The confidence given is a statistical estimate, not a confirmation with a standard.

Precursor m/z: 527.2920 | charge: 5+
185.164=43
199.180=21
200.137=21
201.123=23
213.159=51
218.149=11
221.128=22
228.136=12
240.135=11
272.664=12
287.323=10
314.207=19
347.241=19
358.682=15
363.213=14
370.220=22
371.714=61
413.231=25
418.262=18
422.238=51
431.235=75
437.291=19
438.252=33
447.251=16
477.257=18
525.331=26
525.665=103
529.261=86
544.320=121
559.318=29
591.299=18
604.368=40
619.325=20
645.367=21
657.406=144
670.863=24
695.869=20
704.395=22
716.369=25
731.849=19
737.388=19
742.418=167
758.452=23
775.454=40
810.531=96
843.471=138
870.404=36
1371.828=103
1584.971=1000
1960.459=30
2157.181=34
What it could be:
1. KGISHAAEVFHNKDLNLTLIQQR (confidence 60%)
Peak identities:
431.235 y3+ +QQR
544.320 y4+ +I
272.664 y4++
657.406 y5+ +L
758.452 y6+ +T

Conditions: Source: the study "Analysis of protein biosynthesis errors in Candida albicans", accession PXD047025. This one is from Candida albicans. Recorded for this sample: strain: T0; genotype: wild type; material: cells; medium: YPD; time: exponential phase (OD 1.0-1.5). Cleaved with trypsin. For these measurements the instrument was Q Exactive.